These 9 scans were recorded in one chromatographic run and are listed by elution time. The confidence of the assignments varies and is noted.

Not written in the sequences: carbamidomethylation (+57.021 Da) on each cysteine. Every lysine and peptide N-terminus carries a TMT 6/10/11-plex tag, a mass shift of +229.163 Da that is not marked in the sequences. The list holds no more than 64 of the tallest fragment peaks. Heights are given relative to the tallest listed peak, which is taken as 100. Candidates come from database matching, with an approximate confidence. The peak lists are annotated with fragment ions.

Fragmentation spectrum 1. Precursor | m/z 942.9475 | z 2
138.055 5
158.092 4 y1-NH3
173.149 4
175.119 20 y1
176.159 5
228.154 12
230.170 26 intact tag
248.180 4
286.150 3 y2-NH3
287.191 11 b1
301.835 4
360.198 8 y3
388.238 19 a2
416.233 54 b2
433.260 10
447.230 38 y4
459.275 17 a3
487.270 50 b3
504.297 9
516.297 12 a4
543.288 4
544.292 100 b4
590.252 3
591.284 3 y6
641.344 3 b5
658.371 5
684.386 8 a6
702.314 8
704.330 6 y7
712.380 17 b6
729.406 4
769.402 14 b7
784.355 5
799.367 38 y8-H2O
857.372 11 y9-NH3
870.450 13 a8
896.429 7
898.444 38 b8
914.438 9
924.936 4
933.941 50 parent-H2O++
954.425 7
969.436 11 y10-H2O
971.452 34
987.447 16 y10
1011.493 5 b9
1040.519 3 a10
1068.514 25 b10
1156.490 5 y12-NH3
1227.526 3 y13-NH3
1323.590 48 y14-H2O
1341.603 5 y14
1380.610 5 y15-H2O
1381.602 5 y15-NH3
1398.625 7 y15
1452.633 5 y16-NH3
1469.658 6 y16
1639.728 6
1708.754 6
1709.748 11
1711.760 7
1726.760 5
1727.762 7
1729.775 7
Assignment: GEAGPAGEP[Oxidation]GP[Oxidation]P[Oxidation]GSSGQR
Chance of being right: 75%

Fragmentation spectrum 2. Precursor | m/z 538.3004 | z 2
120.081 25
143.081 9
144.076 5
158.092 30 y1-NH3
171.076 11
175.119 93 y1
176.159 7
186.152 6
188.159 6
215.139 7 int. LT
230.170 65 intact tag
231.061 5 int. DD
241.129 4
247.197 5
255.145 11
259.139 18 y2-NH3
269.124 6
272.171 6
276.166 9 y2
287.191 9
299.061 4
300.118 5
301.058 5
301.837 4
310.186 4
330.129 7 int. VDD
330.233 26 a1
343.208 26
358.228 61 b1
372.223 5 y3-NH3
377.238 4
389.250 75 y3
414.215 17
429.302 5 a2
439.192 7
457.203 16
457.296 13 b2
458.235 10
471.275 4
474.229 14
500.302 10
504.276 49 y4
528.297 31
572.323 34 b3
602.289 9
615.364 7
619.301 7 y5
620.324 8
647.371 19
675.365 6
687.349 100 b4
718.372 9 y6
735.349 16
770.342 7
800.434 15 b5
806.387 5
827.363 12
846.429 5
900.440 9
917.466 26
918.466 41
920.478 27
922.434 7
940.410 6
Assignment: QVDDLTR
Chance of being right: 99%
Precursor error: -0.9 ppm

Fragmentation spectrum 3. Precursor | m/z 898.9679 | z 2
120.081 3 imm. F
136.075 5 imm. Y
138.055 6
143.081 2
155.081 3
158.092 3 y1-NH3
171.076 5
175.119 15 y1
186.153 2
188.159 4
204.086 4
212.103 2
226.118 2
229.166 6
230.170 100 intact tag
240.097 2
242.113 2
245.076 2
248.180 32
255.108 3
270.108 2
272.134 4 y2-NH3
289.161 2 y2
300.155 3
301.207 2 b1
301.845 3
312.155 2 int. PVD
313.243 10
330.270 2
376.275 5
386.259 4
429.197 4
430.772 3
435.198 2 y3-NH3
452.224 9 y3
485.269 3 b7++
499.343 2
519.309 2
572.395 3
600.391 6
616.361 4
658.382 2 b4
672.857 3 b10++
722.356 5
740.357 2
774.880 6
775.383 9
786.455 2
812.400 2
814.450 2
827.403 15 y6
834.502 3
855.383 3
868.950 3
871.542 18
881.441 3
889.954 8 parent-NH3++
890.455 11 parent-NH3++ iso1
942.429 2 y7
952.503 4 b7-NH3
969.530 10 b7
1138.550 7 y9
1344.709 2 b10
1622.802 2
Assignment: ANSRPVDVFEYNR as its M+1 isotope
Chance of being right: 99%

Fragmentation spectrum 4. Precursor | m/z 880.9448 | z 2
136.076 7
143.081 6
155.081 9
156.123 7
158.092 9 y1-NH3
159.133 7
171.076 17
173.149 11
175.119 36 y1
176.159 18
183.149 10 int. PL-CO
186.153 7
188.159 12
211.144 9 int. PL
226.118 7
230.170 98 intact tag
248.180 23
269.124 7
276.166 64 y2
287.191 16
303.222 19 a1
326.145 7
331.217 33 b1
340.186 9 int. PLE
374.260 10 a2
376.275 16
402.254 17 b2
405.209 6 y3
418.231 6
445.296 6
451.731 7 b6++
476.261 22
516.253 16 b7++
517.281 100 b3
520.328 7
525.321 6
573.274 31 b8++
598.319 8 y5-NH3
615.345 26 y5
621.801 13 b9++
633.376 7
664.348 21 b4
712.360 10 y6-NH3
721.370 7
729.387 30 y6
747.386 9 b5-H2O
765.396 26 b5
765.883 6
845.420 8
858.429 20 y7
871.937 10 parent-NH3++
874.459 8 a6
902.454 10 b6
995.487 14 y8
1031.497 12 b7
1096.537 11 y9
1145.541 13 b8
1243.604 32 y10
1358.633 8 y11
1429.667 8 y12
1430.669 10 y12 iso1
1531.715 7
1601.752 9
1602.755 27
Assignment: TADFTHENPLETR as its M+1 isotope
Chance of being right: 99%

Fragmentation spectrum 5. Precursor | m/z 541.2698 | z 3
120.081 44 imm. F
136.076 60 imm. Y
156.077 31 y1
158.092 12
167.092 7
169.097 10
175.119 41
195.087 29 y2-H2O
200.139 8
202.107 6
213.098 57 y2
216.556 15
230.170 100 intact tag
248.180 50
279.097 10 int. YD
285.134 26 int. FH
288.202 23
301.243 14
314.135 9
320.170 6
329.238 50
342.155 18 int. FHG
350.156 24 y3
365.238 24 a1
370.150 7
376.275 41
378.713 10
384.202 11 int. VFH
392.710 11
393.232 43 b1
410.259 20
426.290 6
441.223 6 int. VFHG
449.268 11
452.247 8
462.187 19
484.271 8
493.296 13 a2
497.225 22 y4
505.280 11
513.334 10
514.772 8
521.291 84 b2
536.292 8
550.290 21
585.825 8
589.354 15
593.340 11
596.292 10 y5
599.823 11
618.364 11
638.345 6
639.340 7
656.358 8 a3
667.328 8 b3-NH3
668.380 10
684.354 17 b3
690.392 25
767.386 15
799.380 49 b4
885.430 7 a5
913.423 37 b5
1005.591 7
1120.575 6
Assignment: YQYDNLVFHGH
Chance of being right: 99%
Precursor error: -0.7 ppm

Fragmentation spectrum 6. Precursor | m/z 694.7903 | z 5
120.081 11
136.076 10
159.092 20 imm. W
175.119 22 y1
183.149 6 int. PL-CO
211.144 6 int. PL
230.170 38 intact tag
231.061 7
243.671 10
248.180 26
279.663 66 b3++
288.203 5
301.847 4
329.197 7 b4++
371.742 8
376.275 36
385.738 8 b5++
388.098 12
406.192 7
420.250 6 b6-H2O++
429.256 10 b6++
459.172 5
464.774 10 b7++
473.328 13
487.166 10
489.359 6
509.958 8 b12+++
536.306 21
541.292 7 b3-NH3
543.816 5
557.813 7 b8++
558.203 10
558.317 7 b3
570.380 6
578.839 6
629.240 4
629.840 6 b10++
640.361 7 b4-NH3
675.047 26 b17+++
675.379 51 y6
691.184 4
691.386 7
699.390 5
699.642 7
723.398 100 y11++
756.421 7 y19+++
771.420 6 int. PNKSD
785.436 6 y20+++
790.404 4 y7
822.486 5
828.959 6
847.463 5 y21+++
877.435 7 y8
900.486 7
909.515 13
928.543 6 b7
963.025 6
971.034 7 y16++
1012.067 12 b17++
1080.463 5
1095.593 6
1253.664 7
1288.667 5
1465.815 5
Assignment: RGDVLSAWSGLRPLVADPNKSDTQSIAR as its M+2 isotope
Chance of being right: 99%

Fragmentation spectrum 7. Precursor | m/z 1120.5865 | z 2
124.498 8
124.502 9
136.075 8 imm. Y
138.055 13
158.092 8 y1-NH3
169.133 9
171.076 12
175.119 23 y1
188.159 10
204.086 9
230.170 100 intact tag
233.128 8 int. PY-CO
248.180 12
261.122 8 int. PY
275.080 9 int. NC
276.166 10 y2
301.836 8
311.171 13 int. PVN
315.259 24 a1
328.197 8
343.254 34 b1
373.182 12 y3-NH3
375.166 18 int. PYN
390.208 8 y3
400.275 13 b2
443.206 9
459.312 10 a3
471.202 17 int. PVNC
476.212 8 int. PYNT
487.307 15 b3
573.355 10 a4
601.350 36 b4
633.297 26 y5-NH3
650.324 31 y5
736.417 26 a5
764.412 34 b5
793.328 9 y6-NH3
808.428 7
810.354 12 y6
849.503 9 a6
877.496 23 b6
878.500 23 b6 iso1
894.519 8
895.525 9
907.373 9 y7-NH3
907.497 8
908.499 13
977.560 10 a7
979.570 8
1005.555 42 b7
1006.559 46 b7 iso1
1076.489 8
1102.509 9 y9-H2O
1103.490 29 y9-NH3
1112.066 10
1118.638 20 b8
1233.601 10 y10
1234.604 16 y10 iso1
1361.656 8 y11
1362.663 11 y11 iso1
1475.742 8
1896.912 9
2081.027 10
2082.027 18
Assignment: LGSNYLQLPVNCPYNTR as its M+2 isotope
Chance of being right: 99%

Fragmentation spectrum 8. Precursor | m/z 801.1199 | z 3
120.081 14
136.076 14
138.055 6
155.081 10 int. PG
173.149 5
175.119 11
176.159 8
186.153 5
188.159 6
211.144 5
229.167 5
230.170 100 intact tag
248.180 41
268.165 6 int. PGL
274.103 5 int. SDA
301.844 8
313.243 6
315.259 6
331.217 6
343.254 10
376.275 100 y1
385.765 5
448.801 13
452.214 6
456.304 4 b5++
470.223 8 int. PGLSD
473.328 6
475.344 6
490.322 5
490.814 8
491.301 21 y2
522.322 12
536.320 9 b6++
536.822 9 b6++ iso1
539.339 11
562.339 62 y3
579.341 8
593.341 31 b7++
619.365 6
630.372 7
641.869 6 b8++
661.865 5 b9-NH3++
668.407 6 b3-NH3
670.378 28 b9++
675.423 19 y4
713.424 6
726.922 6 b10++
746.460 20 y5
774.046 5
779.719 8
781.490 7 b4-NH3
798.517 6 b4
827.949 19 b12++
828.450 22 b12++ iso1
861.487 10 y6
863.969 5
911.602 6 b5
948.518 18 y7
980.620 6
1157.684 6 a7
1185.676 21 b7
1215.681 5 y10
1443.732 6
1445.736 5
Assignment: RWLLLCNPGLSDAIADK as its M+1 isotope
Chance of being right: 99%

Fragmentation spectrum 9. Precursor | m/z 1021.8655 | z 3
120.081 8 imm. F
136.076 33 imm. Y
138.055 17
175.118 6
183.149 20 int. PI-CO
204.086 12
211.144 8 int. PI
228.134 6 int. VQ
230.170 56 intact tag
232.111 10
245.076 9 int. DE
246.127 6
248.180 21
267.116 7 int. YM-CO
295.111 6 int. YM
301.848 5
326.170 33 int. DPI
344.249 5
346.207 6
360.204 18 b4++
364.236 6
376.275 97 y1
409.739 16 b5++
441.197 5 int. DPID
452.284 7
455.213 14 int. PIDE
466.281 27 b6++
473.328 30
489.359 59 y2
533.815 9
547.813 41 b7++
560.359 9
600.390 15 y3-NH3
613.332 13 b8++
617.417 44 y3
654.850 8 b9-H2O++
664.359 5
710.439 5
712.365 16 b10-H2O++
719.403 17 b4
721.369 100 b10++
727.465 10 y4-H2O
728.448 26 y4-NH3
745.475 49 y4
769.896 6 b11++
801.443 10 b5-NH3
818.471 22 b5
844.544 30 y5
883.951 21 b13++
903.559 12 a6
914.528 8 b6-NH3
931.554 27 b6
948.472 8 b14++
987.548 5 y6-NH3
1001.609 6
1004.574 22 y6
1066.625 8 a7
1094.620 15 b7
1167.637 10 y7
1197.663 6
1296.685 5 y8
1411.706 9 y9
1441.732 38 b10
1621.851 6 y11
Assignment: RGFEVIYMTDPIDEYCVQQLK as its M+1 isotope
Chance of being right: 99%

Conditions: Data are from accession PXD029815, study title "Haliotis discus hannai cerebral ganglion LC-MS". The sample comes from Haliotis discus hannai. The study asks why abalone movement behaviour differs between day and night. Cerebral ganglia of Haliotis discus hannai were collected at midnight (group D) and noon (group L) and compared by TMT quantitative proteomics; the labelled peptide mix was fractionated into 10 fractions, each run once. Ganglia lysed in urea/SDS buffer, trypsin digested, desalted, TMT 10-plex labelled, high-pH C18 fractionated into 10 fractions; EASY-nLC 1200 with Q Exactive HF-X, positive DDA, top-40 HCD. Conditions of this sample: run type: fraction series; material: cerebral ganglion; time of day: 00:00 (group D) and 12:00 (group L) mixed in TMT set. Protease for the digest: trypsin. The spectra were recorded with HCD fragmentation.